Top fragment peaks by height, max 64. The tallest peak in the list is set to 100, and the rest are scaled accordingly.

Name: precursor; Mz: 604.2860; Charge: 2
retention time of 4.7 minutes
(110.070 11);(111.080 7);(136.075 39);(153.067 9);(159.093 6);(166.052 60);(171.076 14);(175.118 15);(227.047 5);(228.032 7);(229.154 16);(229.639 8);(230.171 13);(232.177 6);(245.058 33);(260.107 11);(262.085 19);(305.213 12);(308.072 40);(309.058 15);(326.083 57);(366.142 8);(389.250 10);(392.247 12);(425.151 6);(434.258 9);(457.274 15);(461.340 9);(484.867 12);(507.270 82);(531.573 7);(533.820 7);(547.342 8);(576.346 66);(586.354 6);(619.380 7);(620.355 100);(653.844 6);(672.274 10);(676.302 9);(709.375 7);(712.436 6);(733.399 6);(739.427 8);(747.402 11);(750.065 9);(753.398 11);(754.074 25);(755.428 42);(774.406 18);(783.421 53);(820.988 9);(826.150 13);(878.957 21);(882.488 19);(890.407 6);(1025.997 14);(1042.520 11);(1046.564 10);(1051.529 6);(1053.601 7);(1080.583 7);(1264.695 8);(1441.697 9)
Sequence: (tmtpro)-SDIYVC(cam)M(ox) - confident
PTMs: a TMTpro tag on the N-terminus, carbamidomethylation on C6 and oxidation on M7
Elemental formula: C45[13C]7H83N9[15N]2O17S2
Error: -0.9 ppm
Intensity explained: 49%
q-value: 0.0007
Observed mass: 1206.557 Da
Residues whose order the peaks leave open: none
Ions assigned:
(110.070 11) [none];(111.080 7) [none];(136.075 39) [imm Y];(153.067 9) [none];(159.093 6) [none];(166.052 60) [y1];(171.076 14) [none];(175.118 15) [none];(227.047 5) [none];(228.032 7) [none];(229.154 16) [none];(229.639 8) [none];(230.171 13) [none];(232.177 6) [none];(245.058 33) [none];(260.107 11) [none];(262.085 19) [y2-CH4SO];(305.213 12) [intact tag];(308.072 40) [y2-H2O];(309.058 15) [none];(326.083 57) [y2];(366.142 8) [none];(389.250 10) [none];(392.247 12) [b1];(425.151 6) [y3];(434.258 9) [none];(457.274 15) [none];(461.340 9) [none];(484.867 12) [none];(507.270 82) [b2];(531.573 7) [none];(533.820 7) [none];(547.342 8) [none];(576.346 66) [none];(586.354 6) [none];(619.380 7) [none];(620.355 100) [b3];(653.844 6) [none];(672.274 10) [none];(676.302 9) [none];(709.375 7) [none];(712.436 6) [none];(733.399 6) [none];(739.427 8) [none];(747.402 11) [none];(750.065 9) [none];(753.398 11) [none];(754.074 25) [none];(755.428 42) [a4];(774.406 18) [none];(783.421 53) [b4];(820.988 9) [none];(826.150 13) [none];(878.957 21) [none];(882.488 19) [b5];(890.407 6) [none];(1025.997 14) [none];(1042.520 11) [b6];(1046.564 10) [none];(1051.529 6) [none];(1053.601 7) [none];(1080.583 7) [none];(1264.695 8) [none];(1441.697 9) [none]

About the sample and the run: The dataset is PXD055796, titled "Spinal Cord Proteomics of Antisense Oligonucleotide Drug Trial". The sample is from Homo sapiens. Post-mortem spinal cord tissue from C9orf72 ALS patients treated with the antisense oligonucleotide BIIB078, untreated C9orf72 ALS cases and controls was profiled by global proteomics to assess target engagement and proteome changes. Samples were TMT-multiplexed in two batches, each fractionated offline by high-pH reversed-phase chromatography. Recorded for this sample: run type: fraction series; material: spinal cord tissue; extract: high-pH reversed-phase peptide fraction; fraction: 62. The protease used was trypsin. The peptide ions were fragmented by HCD; the mass spectrometer was Orbitrap Astral.